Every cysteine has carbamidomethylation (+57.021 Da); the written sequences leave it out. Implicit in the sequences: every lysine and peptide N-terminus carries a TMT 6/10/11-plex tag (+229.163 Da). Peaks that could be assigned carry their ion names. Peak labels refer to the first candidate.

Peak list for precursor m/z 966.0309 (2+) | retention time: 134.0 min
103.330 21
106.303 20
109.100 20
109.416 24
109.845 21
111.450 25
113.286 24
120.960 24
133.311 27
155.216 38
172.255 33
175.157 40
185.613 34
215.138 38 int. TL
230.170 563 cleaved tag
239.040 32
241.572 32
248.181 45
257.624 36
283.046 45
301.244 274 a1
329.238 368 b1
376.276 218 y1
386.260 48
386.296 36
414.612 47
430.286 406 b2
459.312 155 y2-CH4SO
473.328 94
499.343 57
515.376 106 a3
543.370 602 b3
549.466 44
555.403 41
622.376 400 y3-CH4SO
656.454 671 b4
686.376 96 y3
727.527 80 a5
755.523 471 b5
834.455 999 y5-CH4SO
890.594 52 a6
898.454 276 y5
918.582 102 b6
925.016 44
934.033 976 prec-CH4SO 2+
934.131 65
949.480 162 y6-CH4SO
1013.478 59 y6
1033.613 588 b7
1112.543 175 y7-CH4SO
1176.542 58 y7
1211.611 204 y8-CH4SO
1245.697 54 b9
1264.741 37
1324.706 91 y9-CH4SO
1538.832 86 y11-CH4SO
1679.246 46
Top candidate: VTLIVYDPDYM[Oxidation]K
Chance of being right: 0.99
Modifications: oxidation on M11; Chemical formula: C84[13C]8H145N15[15N]2O25S; Theoretical neutral mass: 1930.0527 Da; Share of listed intensity explained: 88%; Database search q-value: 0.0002; Protein: Cytochrome P450 family 4 subfamily A member 11 (CYP4A11, A0ABI7ZPL5); Protein positions: 95-106; Species: Felis catus; Residues whose order the peaks leave open: P8-D9, Y10-M11

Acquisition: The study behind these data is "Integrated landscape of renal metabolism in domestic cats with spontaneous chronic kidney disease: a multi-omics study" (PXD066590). Sampled organism(s): Felis catus. Recorded for this sample: material: kidney cortex. The protease here was trypsin. MS/MS acquired on Orbitrap Fusion Lumos.